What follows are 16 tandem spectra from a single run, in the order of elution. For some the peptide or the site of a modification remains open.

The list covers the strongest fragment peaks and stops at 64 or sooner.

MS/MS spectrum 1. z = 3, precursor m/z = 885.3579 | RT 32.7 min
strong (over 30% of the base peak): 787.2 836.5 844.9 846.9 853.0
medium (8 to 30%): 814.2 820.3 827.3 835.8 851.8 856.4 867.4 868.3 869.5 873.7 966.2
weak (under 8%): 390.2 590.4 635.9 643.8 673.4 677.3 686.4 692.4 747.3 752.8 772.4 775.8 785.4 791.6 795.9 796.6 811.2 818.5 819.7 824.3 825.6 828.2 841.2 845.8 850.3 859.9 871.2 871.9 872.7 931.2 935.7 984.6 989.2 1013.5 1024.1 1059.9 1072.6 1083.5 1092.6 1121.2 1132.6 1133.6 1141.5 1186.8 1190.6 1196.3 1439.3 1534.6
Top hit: IATQSQRT[Phospho]PPGS[Phospho]PS[Phospho]SELSAEDQK
P(correct): 0.25
Next best: IATQSQRT[Phospho]PPGS[Phospho]PSS[Phospho]ELSAEDQK - 0.10; IATQS[Phospho]QRTPPGS[Phospho]PS[Phospho]SELSAEDQK - 0.10; IATQSQRTPPGS[Phospho]PS[Phospho]S[Phospho]ELSAEDQK - 0.10
The doubt is over which residue is modified.
Fragment assignments for the first candidate: y3 at 390.2, y5 at 590.4, y11 2+ at 635.9, b12-H3PO4 2+ at 643.8, y6 at 677.3, b13-H3PO4 2+ at 692.4, y14-H3PO4 2+ at 747.3, y7-H2O at 772.4, b14-H3PO4 2+ at 775.8, b7 at 785.4, y14-H2O 2+ at 787.2, y15-H3PO4 2+ at 795.9, y15-H2O 2+ at 835.8, y15 2+ at 844.9, precursor-H3PO4 3+ at 853.0, b15 2+ at 868.3, b8 at 966.2, y17 2+ at 1013.5, b21-H3PO4 2+ at 1141.5, b21 2+ at 1190.6

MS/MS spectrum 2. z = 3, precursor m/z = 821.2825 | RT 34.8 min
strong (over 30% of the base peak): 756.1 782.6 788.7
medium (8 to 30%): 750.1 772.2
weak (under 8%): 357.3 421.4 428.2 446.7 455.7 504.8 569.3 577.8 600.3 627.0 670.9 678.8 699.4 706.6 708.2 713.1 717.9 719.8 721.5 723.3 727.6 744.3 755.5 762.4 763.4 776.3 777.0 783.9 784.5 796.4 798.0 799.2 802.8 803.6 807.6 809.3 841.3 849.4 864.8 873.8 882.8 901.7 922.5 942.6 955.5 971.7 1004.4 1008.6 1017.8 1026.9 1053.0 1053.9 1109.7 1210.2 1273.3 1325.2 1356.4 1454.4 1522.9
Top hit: S[Phospho]GS[Phospho]EDEMKDADES[Phospho]PGSGDAPLK
P(correct): 0.85
Theoretical neutral mass: 2460.8318 Da; Matched intensity: 45%; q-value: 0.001; From protein: Calmegin (Clgn, P52194)
Fragment assignments: y9 2+ at 421.4, y11 2+ at 569.3, y12-H3PO4 2+ at 577.8, y6 at 600.3, b12-H3PO4 2+ at 678.8, y8 at 744.3, b13-H3PO4 2+ at 762.4, precursor-H3PO4 3+ at 788.7, y9 at 841.3, y16 2+ at 849.4, b16-H3PO4 2+ at 882.8, b19-H3PO4 2+ at 1004.4, y10 at 1008.6, b18 2+ at 1017.8, b21-H3PO4 2+ at 1109.7, b10 at 1210.2, b11 at 1325.2, b12-H3PO4 at 1356.4, b12 at 1454.4

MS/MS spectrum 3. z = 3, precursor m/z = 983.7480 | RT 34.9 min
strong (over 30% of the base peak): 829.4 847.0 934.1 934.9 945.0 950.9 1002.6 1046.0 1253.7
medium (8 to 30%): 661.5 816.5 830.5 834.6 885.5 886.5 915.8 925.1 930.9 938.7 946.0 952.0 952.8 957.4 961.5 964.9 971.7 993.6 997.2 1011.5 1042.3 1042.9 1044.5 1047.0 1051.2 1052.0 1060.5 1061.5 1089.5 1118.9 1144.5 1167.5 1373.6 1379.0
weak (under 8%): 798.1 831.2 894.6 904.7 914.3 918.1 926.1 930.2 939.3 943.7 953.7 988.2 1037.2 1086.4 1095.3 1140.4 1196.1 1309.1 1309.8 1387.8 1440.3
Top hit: ALEEGDGSVSGSS[Phospho]PRS[Phospho]DISQPASQDGVR picked at isotope +1
P(correct): 0.85
Next best: ALEEGDGSVSGS[Phospho]SPRS[Phospho]DISQPASQDGVR picked at isotope +1 - 0.05
The doubt is over which residue is modified.
Theoretical neutral mass: 2947.2234 Da; Matched intensity: 48%; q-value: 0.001; From protein: Formin-binding protein 4 (Fnbp4, Q6ZQ03)
Fragment assignments for the first candidate: y8 at 829.4, y8 iso1 at 830.5, y15 2+ at 847.0, y17-H3PO4 2+ at 925.1, y16 2+ at 930.2, precursor-H3PO4 3+ at 950.9, b18 2+ at 952.8, y9 at 957.4, y17-H2O 2+ at 964.9, y18 2+ at 1002.6, b20-H3PO4 2+ at 1011.5, y10 at 1044.5, y19 2+ at 1046.0, b20 2+ at 1060.5, y20-H2O 2+ at 1086.4, b12 at 1089.5, b22 2+ at 1144.5, y22 2+ at 1167.5, y24 2+ at 1253.7, y25-H2O 2+ at 1309.1, y26-H2O 2+ at 1373.6, b27 2+ at 1387.8

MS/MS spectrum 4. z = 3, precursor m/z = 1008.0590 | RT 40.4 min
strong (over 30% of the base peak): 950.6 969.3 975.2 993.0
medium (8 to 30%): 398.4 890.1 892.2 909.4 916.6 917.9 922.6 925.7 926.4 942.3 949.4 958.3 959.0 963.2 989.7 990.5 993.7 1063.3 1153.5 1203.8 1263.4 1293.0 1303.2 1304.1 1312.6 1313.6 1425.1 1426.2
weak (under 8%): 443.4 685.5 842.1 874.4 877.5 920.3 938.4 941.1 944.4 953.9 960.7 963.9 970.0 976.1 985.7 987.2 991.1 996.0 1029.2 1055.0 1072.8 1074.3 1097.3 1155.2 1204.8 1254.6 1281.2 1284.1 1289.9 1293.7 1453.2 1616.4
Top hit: ASS[Phospho]C[Carbamidomethyl]ETYEYPARGSGES[Phospho]ASWSAEPPGK picked at isotope +1
P(correct): 0.15
Next best: AS[Phospho]SC[Carbamidomethyl]ETYEYPARGSGES[Phospho]ASWSAEPPGK picked at isotope +1 - 0.15; ASS[Phospho]C[Carbamidomethyl]ETYEYPARGS[Phospho]GESASWSAEPPGK picked at isotope +1 - 0.15; AS[Phospho]SC[Carbamidomethyl]ETYEYPARGS[Phospho]GESASWSAEPPGK picked at isotope +1 - 0.10
The doubt is over which residue is modified.
Fragment assignments for the first candidate: y4 at 398.4, y7 at 685.5, y16 2+ at 842.1, y18 2+ at 926.4, y9 at 958.3, precursor-H3PO4 3+ at 975.2, y20-H2O 2+ or y20-NH3 2+ at 1063.3, y21 2+ at 1153.5, y22-H3PO4 2+ at 1155.2, b23-H3PO4 2+ at 1263.4, b23 2+ at 1312.6

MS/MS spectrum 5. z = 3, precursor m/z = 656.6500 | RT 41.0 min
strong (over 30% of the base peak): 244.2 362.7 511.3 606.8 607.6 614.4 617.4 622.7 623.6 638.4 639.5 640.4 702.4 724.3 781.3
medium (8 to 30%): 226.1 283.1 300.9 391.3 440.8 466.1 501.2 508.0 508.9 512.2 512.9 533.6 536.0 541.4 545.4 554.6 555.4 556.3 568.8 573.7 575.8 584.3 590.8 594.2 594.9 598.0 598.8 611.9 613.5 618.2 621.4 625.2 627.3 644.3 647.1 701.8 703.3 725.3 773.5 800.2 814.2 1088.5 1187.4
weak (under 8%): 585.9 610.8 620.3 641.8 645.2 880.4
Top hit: GS[Phospho]PTPAGALAGGAVGPPGGPGSR
P(correct): 0.65
Next best: GSPT[Phospho]PAGALAGGAVGPPGGPGSR - 0.25
The doubt is over which residue is modified.
From protein: Protein FAM117B (Fam117b, Q3U3E2)
Fragment assignments for the first candidate: y8 2+ at 362.7, y9 2+ at 391.3, y10 2+ at 440.8, y13 2+ at 533.6, b14-H3PO4 2+ at 545.4, y14 2+ at 568.8, b15-H3PO4 2+ at 573.7, b14 2+ at 594.2, a7 at 620.3, b15 2+ at 622.7, precursor-H3PO4 3+ at 623.6, y15 2+ at 625.2, y7 at 627.3, y8 at 724.3, y8 iso1 at 725.3, y19 2+ at 773.5, y9 at 781.3, b9-H2O at 814.2, y10 at 880.4, b13 at 1088.5, b14 at 1187.4

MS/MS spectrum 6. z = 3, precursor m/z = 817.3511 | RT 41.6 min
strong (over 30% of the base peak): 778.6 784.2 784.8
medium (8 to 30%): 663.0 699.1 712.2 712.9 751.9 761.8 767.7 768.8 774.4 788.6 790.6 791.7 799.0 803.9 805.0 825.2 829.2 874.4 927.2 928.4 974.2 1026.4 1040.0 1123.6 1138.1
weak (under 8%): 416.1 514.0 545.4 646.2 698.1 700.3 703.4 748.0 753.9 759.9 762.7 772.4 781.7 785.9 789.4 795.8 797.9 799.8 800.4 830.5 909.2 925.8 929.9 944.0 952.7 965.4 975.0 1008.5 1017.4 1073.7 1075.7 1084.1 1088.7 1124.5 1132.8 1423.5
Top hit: LADAMAES[Phospho]PSRDVVGS[Phospho]GTELQR picked at isotope +1
P(correct): 0.55
Next best: LADAMAESPS[Phospho]RDVVGS[Phospho]GTELQR picked at isotope +1 - 0.35
The doubt is over which residue is modified.
From protein: BCAS3 microtubule associated cell migration factor (Bcas3, Q8CCN5)
Fragment assignments for the first candidate: y3 at 416.1, y5 at 646.2, b12 2+ at 663.0, y12 2+ at 699.1, b13 2+ at 712.2, b14 2+ at 761.8, y7-H3PO4 at 772.4, precursor-H3PO4 3+ at 784.2, b15 2+ at 790.6, y8 at 927.2, y17 2+ at 974.2, b19 2+ at 1017.4, y9 at 1026.4, y18 2+ at 1040.0, y19 2+ at 1075.7, y20-H3PO4 2+ at 1084.1, b21 2+ at 1138.1, b13 at 1423.5

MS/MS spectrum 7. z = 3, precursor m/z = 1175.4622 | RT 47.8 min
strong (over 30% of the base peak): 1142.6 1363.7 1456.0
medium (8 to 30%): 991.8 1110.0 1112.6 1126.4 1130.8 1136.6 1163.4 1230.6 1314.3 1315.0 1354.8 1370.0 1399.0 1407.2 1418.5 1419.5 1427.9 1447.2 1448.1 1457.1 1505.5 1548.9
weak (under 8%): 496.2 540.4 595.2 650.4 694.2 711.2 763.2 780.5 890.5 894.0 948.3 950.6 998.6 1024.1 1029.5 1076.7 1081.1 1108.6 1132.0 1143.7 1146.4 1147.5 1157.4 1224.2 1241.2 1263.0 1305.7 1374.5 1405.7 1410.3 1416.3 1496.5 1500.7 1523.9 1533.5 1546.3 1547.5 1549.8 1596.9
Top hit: IALESVGQPEEQMESGNC[Carbamidomethyl]S[Phospho]GGDDDWT[Phospho]HLSSK picked at isotope +1
P(correct): 0.25
Next best: IALESVGQPEEQMESGNC[Carbamidomethyl]S[Phospho]GGDDDWTHLS[Phospho]SK picked at isotope +1 - 0.20; IALESVGQPEEQMESGNC[Carbamidomethyl]S[Phospho]GGDDDWTHLSS[Phospho]K picked at isotope +1 - 0.15; IALESVGQPEEQMES[Phospho]GNC[Carbamidomethyl]SGGDDDWT[Phospho]HLSSK picked at isotope +1 - 0.05
The doubt is over which residue is modified.
Fragment assignments for the first candidate: b6-H2O at 595.2, y12-H3PO4 2+ at 650.4, b8-H2O at 780.5, y16 2+ at 948.3, y17 2+ at 991.8, b11-NH3 at 1136.6, precursor-H3PO4 3+ at 1142.6, y22 2+ at 1315.0, y23-H2O 2+ or y23-NH3 2+ at 1354.8, y23 2+ at 1363.7, y25-H3PO4 2+ at 1407.2, y24-H2O 2+ at 1418.5, y24 2+ or b26-H3PO4 2+ at 1427.9, y25-H2O 2+ at 1447.2, y25 2+ at 1456.0, y26 2+ at 1505.5, y13-NH3 at 1547.5, y27 2+ at 1548.9, b29-H3PO4 2+ at 1596.9

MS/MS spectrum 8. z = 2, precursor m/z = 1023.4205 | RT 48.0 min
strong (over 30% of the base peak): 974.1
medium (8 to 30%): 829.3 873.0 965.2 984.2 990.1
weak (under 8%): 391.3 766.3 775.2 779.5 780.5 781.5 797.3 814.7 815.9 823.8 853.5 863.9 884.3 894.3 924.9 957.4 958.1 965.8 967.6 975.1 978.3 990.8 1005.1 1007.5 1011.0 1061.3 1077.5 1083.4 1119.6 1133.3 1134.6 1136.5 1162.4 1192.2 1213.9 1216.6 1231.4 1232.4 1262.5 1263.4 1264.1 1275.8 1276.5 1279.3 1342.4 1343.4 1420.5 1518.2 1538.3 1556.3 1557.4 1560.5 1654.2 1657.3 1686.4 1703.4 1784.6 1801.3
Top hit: WNSPAEEGLS[Phospho]DC[Carbamidomethyl]EVFPK picked at isotope +1
P(correct): 0.99
Theoretical neutral mass: 2043.8285 Da; Matched intensity: 50%; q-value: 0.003; From protein: Heat shock 70 kDa protein 4 (Hspa4, Q61316)
Fragment assignments: y3 at 391.3, b7-NH3 at 797.3, y15-H3PO4 2+ at 823.8, y14 2+ at 829.3, y15 2+ at 873.0, y7 at 894.3, precursor-H3PO4 2+ at 974.1, b9 at 984.2, y8 at 1061.3, y10 at 1231.4, y10 iso1 at 1232.4, y11-H3PO4 at 1262.5, y11-H2O at 1342.4, b13-NH3 at 1538.3, b14-H3PO4 at 1556.3, b14-H3PO4 iso1 at 1557.4, y13 at 1560.5

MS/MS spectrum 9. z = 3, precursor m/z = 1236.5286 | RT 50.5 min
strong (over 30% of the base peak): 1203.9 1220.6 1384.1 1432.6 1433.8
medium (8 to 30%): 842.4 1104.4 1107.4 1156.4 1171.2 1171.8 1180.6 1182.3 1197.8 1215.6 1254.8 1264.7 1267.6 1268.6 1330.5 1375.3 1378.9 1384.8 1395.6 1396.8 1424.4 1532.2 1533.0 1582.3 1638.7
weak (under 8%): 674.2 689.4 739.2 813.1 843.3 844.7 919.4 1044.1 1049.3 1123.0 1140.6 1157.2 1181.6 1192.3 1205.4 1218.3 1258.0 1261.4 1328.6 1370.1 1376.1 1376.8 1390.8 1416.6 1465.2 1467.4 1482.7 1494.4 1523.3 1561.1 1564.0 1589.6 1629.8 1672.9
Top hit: EIFQYTHQTLES[Phospho]DS[Phospho]EDEVQSPQIPAELPC[Carbamidomethyl]R picked at isotope +1
P(correct): 0.55
Next best: EIFQYTHQTLES[Phospho]DS[Phospho]EDEVQ[Deamidated]SPQIPAELPC[Carbamidomethyl]R - 0.10; EIFQYTHQT[Phospho]LESDS[Phospho]EDEVQSPQIPAELPC[Carbamidomethyl]R picked at isotope +1 - 0.05; EIFQYTHQT[Phospho]LES[Phospho]DSEDEVQSPQIPAELPC[Carbamidomethyl]R picked at isotope +1 - 0.05
Fragment assignments for the first candidate: y5 at 674.2, y7 at 842.4, y7 iso1 at 843.3, b7 at 919.4, b18 2+ at 1156.4, b19-H3PO4 2+ at 1171.8, y10 at 1180.6, y10 iso1 at 1181.6, precursor-H3PO4 3+ at 1203.9, b19 2+ at 1220.6, y11 at 1267.6, y11 iso1 at 1268.6, y22 2+ at 1330.5, b22 2+ at 1376.8, b23-H3PO4 2+ at 1384.1, b11 at 1390.8, y12 at 1395.6, b23-H2O 2+ at 1424.4, b24-H3PO4 2+ at 1432.6, b27-H3PO4 2+ at 1589.6, b13 at 1672.9

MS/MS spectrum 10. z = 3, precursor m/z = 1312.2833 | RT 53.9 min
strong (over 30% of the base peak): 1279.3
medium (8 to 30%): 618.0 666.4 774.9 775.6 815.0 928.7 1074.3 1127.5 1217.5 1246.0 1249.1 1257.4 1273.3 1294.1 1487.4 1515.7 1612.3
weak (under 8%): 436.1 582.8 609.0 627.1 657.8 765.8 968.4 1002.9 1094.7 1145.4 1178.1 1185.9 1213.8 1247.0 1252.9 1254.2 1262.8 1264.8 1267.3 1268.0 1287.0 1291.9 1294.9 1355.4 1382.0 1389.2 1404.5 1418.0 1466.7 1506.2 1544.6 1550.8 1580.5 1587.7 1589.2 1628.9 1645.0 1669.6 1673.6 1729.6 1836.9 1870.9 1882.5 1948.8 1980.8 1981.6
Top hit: GLLSQNGSFGPS[Phospho]PVSGGEC[Carbamidomethyl]SPPLPAEPPGRPLS[Phospho]ATLSR picked at isotope +1
P(correct): 0.50
Next best: GLLSQNGSFGPS[Phospho]PVSGGEC[Carbamidomethyl]SPPLPAEPPGRPLSAT[Phospho]LSR picked at isotope +1 - 0.15; GLLSQNGSFGPS[Phospho]PVSGGEC[Carbamidomethyl]SPPLPAEPPGRPLSATLS[Phospho]R picked at isotope +1 - 0.10; GLLSQNGSFGPSPVSGGEC[Carbamidomethyl]S[Phospho]PPLPAEPPGRPLS[Phospho]ATLSR picked at isotope +1 - 0.05
The doubt is over which residue is modified.
Fragment assignments for the first candidate: y11 2+ at 618.0, y12 2+ at 666.4, y15 2+ at 815.0, b12-H3PO4 at 1127.5, y23 2+ at 1213.8, y11-NH3 or y35 3+ at 1217.5, y24 2+ at 1257.4, precursor-H3PO4 3+ at 1279.3, y26 2+ at 1355.4, y29-H3PO4 2+ at 1466.7, y28 2+ at 1487.4, y29 2+ at 1515.7, y30 2+ at 1589.2, y32-H3PO4 2+ at 1612.3, y15 at 1628.9, y33-H3PO4 2+ at 1669.6, b36 2+ at 1836.9, y36 2+ at 1882.5, b20-H2O at 1980.8, b20-H2O iso1 at 1981.6

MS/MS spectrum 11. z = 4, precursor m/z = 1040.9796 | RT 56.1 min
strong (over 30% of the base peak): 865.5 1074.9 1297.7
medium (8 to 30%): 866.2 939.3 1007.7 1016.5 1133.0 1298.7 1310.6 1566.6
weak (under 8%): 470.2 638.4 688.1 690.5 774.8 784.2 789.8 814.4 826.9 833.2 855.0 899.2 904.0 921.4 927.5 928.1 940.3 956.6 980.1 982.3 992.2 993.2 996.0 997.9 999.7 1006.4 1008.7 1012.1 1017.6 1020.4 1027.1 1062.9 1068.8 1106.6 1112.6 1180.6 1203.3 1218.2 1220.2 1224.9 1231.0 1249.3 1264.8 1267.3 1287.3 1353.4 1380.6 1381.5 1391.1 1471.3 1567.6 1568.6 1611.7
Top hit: TEAPAPASTIPQESWPGPTT[Phospho]PS[Phospho]PTSRPPWAVDPAFAER picked at isotope +1
P(correct): 0.50
Next best: TEAPAPASTIPQESWPGPT[Phospho]TPS[Phospho]PTSRPPWAVDPAFAER picked at isotope +1 - 0.20; TEAPAPASTIPQESWPGPTT[Phospho]PSPTS[Phospho]RPPWAVDPAFAER picked at isotope +1 - 0.05
The doubt is over which residue is modified.
Fragment assignments for the first candidate: b5 at 470.2, b7 at 638.4, y6 at 690.5, y23 3+ at 865.5, b10 at 939.3, b10 iso1 at 940.3, precursor-H3PO4 4+ at 1016.5, y28 3+ at 1074.9, y23 2+ at 1297.7, y36 3+ at 1310.6, b14 at 1380.6, b14 iso1 at 1381.5, b15 at 1566.6, b15 iso1 at 1567.6

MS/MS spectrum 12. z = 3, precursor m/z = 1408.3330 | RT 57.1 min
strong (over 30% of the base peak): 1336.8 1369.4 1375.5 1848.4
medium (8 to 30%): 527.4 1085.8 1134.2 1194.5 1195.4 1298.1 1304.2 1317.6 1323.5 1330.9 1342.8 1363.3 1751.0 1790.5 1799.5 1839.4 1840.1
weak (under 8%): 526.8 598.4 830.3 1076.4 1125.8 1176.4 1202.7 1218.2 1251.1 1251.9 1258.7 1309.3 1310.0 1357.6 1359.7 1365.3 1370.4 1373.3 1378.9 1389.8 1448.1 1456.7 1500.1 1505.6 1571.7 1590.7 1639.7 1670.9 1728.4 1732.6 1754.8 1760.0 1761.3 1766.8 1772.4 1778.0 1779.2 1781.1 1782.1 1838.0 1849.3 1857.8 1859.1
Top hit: no peptide assigned

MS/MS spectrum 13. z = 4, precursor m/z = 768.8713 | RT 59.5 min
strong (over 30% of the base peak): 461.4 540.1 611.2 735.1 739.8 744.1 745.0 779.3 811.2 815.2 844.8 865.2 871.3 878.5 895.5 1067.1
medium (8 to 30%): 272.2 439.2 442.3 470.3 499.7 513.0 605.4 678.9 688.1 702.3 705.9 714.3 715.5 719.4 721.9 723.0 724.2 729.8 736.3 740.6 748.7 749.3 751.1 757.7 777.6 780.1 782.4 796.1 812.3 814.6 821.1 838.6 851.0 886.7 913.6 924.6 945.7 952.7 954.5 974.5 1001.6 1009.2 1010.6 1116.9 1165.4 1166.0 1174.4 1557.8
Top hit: FAELPEFRPEEVLPS[Phospho]PTLQSLATS[Phospho]PR picked at isotope +1
P(correct): 0.80
Next best: FAELPEFRPEEVLPSPT[Phospho]LQSLATS[Phospho]PR picked at isotope +1 - 0.15
The doubt is over which residue is modified.
From protein: Protein capicua homolog (Cic, Q924A2)
Fragment assignments for the first candidate: y2 at 272.2, y3 at 439.2, y4-H3PO4 at 442.3, b4 at 461.4, y8 2+ at 470.3, y4 at 540.1, y5 at 611.2, b12 2+ at 723.0, precursor-H3PO4 4+ at 744.1, y13 2+ at 757.7, b13 2+ at 779.3, y7 at 811.2, y14 2+ at 814.6, y15-H3PO4 2+ at 815.2, y22 3+ at 871.3, y9-H3PO4 at 954.5, b17-H2O 2+ at 1001.6, b17 2+ at 1010.6, b18 2+ at 1067.1, b20 2+ at 1174.4, b13 at 1557.8

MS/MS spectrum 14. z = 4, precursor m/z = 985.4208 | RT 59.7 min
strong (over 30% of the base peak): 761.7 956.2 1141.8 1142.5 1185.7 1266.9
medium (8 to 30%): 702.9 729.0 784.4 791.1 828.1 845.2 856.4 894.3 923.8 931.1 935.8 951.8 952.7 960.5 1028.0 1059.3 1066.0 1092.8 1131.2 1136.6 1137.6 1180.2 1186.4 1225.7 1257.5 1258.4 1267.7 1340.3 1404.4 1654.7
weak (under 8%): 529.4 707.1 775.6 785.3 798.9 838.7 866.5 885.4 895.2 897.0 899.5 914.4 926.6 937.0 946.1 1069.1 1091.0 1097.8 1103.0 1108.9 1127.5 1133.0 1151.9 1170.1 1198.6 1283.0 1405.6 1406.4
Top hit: GPLLFSGALSEGQFYSPPES[Phospho]FAGSDNES[Phospho]DEEVTGKK picked at isotope +2
P(correct): 0.35
Next best: GPLLFSGALSEGQFYSPPES[Phospho]FAGS[Phospho]DNESDEEVTGKK picked at isotope +2 - 0.25; GPLLFSGALSEGQFYSPPES[Phospho]FAGSDNESDEEVT[Phospho]GKK picked at isotope +2 - 0.20
The doubt is over which residue is modified.
Fragment assignments for the first candidate: b14 2+ at 702.9, y20 3+ at 761.7, y22 3+ at 845.2, b9 at 856.4, precursor-H3PO4 4+ at 960.5, y27 3+ at 1028.0, y21-H3PO4 2+ at 1136.6, y20 2+ at 1141.8, y21 2+ at 1185.7, y32 3+ at 1186.4, b13 at 1257.5, y22 2+ at 1266.9, y23 2+ at 1340.3, y24 2+ or b14 at 1404.4, b16 at 1654.7

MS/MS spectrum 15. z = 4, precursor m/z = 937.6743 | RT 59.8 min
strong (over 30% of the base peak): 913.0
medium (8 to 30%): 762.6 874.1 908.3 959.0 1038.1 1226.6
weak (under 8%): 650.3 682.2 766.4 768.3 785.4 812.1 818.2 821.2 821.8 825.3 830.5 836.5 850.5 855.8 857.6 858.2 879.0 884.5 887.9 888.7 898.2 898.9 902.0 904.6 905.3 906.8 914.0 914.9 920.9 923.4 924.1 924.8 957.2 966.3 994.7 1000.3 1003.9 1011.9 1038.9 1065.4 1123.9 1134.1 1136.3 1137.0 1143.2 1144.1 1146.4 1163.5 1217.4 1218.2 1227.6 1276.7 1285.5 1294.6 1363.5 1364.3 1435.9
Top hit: LPTPQLSLEDSIS[Phospho]PLSAAVSQDIQGSRC[Carbamidomethyl]S[Phospho]EDER picked at isotope +2
P(correct): 0.55
Next best: LPTPQLSLEDSIS[Phospho]PLSAAVSQDIQGS[Phospho]RC[Carbamidomethyl]SEDER picked at isotope +2 - 0.30
The doubt is over which residue is modified.
From protein: Tudor domain-containing protein 6 (Tdrd6, P61407)
Fragment assignments for the first candidate: y20 3+ at 762.6, y12 2+ at 766.4, b8 at 850.5, y14 2+ at 874.1, precursor-H3PO4 4+ at 913.0, y16 2+ at 959.0, y17 2+ at 994.7, y18 2+ at 1038.1, y20 2+ at 1143.2, b11-H2O at 1163.5, y21 2+ at 1226.6, b12 at 1294.6

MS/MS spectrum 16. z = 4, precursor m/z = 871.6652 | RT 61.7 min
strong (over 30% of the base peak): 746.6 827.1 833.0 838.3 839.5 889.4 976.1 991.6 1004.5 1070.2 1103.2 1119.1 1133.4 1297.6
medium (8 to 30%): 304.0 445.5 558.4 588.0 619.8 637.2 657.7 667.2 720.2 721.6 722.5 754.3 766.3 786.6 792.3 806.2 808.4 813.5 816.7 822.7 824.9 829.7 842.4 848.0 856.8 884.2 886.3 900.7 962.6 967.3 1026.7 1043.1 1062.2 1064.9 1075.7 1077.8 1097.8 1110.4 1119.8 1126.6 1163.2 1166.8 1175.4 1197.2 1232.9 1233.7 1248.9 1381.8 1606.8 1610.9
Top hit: TLLVNC[Carbamidomethyl]QNKS[Phospho]LSQS[Phospho]FENLLDEPAYGLIQK picked at isotope +1
P(correct): 0.25
Next best: TLLVNC[Carbamidomethyl]QNKS[Phospho]LS[Phospho]QSFENLLDEPAYGLIQK picked at isotope +1 - 0.15; TLLVNC[Carbamidomethyl]QNKSLS[Phospho]QS[Phospho]FENLLDEPAYGLIQK picked at isotope +1 - 0.15; T[Phospho]LLVNC[Carbamidomethyl]QNKSLSQS[Phospho]FENLLDEPAYGLIQK picked at isotope +1 - 0.15
The doubt is over which residue is modified.
Fragment assignments for the first candidate: y8 2+ at 445.5, y5 at 558.4, b10 2+ at 619.8, y7 at 792.3, y8 at 889.4, b17 2+ at 1062.2, b18-H3PO4 2+ at 1070.2, b18 2+ at 1119.1, b19-H3PO4 2+ at 1126.6, y10 at 1133.4, b19 2+ at 1175.4, b20 2+ at 1232.9, b21 2+ at 1297.6, b23 2+ at 1381.8

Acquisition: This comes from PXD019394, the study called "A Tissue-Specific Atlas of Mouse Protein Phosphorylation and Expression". Sample organism: Mus musculus. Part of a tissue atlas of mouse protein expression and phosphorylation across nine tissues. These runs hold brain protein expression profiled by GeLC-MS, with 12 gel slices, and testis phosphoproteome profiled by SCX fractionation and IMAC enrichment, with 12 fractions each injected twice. Conditions of this sample: run type: fraction series; material: testis; extract: phosphopeptides, SCX-IMAC enrichment; fraction: 4. Enzymatic digestion was performed using trypsin. Peptides were fragmented with CID and the spectra were recorded on LTQ Orbitrap. Fragment tolerance: 0.5 m/z.